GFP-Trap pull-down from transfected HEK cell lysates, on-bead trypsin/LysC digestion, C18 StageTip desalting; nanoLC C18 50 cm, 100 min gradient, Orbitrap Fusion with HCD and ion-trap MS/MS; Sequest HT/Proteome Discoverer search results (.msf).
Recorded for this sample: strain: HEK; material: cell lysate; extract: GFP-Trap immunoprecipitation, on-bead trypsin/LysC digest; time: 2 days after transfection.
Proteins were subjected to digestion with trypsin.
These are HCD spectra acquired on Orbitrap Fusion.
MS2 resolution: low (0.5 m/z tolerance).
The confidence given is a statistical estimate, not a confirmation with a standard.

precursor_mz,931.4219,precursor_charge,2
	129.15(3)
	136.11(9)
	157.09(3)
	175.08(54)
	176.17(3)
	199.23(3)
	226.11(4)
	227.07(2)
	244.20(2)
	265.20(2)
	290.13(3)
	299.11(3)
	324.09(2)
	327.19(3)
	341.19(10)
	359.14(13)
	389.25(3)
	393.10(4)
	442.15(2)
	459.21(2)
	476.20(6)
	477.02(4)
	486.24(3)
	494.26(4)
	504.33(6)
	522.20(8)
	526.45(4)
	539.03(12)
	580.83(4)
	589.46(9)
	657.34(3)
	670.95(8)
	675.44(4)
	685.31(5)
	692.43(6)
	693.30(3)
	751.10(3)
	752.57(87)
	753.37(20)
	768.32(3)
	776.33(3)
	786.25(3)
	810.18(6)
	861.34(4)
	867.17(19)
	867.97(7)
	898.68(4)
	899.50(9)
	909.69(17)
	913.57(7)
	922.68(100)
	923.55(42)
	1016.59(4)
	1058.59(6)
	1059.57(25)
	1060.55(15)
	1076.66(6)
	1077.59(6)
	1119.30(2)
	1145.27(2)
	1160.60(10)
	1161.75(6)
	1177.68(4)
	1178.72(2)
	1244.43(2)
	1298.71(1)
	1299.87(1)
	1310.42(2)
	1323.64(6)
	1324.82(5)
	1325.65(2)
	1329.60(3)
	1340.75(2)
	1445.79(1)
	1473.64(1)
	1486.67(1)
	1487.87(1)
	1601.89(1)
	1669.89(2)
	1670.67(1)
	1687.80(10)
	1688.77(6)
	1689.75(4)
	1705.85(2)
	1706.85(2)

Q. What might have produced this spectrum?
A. ENDYYTPTGEFRVDR - almost certain, 99%

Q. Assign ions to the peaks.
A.
  136.11 Y immonium
  157.09 y1-H2O
  175.08 y1
  226.11 b2-H2O
  244.20 b2
  290.13 y2
  341.19 b3-H2O
  359.14 b3
  389.25 y3
  494.26 a4
  504.33 b4-H2O
  522.20 b4
  539.03 y9++
  589.46 y10++
  657.34 a5
  670.95 y11++
  675.44 y5-NH3
  685.31 b5
  692.43 y5
  693.30 y5 isotope
  752.57 y12++
  768.32 b6-H2O
  786.25 b6
  867.17 y14++
  922.68 parent-H2O++
  1058.59 y9-H2O
  1059.57 y9-NH3
  1060.55 y9-NH3 isotope
  1076.66 y9
  1160.60 y10-NH3
  1161.75 y10-NH3 isotope
  1177.68 y10
  1178.72 y10 isotope
  1323.64 y11-NH3
  1324.82 y11-NH3 isotope
  1473.64 b12
  1687.80 b14
  1688.77 b14 isotope